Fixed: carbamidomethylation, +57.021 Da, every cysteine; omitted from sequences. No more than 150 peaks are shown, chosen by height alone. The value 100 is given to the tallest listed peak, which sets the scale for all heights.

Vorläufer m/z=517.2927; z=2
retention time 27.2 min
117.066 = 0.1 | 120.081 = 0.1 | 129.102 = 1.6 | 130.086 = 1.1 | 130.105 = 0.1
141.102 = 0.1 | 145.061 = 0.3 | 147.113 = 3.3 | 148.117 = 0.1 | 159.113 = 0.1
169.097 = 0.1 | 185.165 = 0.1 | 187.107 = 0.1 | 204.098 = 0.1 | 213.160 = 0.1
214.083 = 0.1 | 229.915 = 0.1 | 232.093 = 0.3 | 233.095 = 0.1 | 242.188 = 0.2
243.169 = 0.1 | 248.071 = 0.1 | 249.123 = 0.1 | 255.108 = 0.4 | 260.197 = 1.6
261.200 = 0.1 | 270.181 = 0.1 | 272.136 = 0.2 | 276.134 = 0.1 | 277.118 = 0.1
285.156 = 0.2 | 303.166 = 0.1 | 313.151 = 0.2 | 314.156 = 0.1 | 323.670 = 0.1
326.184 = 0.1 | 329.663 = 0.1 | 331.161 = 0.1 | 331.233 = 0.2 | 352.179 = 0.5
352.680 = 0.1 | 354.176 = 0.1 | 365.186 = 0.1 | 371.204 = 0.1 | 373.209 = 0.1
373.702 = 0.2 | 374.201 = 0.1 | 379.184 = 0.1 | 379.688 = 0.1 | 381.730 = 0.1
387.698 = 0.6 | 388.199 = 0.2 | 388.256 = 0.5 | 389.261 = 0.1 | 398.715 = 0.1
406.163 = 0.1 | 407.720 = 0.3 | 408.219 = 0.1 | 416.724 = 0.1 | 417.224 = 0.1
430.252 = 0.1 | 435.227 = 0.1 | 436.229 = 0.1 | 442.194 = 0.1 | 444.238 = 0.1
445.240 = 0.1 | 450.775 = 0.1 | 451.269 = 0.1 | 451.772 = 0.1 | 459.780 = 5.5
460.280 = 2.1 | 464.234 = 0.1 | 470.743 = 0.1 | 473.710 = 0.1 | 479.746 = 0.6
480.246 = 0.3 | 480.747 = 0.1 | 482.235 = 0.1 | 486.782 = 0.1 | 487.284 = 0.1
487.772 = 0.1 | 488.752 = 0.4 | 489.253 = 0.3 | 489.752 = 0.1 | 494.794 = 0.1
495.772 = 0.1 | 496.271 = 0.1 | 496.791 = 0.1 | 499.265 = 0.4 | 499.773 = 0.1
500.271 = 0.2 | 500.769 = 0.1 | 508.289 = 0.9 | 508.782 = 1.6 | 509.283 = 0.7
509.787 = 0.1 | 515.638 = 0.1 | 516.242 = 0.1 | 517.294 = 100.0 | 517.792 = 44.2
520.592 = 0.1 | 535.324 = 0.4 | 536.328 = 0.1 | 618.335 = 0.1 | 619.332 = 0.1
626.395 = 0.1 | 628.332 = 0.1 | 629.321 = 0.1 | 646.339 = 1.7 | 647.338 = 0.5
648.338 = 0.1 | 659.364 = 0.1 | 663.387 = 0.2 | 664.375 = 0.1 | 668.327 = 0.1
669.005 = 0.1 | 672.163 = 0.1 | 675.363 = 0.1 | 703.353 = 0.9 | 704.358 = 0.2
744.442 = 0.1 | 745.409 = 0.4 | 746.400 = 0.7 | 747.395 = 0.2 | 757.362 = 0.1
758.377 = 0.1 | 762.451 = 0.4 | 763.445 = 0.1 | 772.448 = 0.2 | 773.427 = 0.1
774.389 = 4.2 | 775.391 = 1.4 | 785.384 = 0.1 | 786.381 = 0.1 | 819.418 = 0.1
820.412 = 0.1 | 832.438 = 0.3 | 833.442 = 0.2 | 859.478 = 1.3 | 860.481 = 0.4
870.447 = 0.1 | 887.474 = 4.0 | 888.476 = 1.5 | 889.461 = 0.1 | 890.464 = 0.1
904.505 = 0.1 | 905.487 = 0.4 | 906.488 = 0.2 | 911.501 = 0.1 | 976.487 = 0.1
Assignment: DRVQFGALK (prob. 99%)
PTMs: none; Molecular formula: C46H76N14O13; Error: -0.8 ppm; Intensity explained: 94%; Bonds covered: 8 of 8
What each peak is: Imm-F (120.081); y1-H2O (129.102); y1-NH3 (130.086); y1-H2O isotope (130.105); y1 (147.113); y1 isotope (148.117); y2-H2O (242.188); y2-NH3 (243.169); b2-NH3 (255.108); y2 (260.197); y2 isotope (261.200); b2 (272.136); QF internal (276.134); b5²⁺ (323.670); y3 (331.233); b6²⁺ (352.179); b6²⁺ isotope (352.680); b3-NH3 (354.176); b3 (371.204); b7-NH3²⁺ (379.184); b7-NH3²⁺ isotope (379.688); y7²⁺ (381.730); b7²⁺ (387.698); b7²⁺ isotope (388.199); y4 (388.256); y4 isotope (389.261); b8²⁺ (444.238); y8-NH3²⁺ (451.269); y8-NH3²⁺ isotope (451.772); y8²⁺ (459.780); y8²⁺ isotope (460.280); b4-NH3 (482.235); b4 (499.265); b4 isotope (500.271); precursor-H2O²⁺ (508.289); precursor-NH3²⁺ (508.782); precursor-NH3²⁺ isotope (509.283); precursor-NH3²⁺ 2nd isotope (509.787); precursor²⁺ (517.294); precursor²⁺ isotope (517.792); y5 (535.324); y5 isotope (536.328); y6 (663.387); a6 (675.363); b6 (703.353); b6 isotope (704.358); a7 (746.400); b7-NH3 (757.362); y7 (762.451); b7 (774.389); b7 isotope (775.391); a8 (859.478); a8 isotope (860.481); b8-NH3 (870.447); b8 (887.474); b8 isotope (888.476)

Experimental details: Experimental condition: run type: standard. Tandem mass spectra were obtained by HCD. Source: synthetic peptides.